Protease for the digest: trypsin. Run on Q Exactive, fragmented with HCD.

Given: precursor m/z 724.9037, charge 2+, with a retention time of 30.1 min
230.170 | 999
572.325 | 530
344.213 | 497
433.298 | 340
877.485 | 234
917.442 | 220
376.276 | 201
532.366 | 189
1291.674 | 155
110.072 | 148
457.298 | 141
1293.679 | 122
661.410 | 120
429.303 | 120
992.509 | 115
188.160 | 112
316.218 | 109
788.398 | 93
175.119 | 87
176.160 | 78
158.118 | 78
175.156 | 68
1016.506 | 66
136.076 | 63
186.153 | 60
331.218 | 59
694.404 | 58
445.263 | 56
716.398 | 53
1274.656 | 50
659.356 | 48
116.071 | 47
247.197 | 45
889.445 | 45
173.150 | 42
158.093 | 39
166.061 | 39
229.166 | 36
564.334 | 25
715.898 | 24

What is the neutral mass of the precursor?
1447.793 Da [(m/z − 1.00728) × 2].

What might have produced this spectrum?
{"[TMT6plex]-NIDSEEVGK[TMT6plex]": "99%"}

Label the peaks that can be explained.
mz,ion
230.170,intact tag
572.325,b3
344.213,b1
433.298,y2
877.485,y6
917.442,b6
376.276,y1
532.366,y3
457.298,b2
661.410,y4
429.303,a2
992.509,y7
316.218,a1
788.398,b5
1016.506,b7
716.398,parent-NH3++
659.356,b4
889.445,a6
715.898,parent-H2O++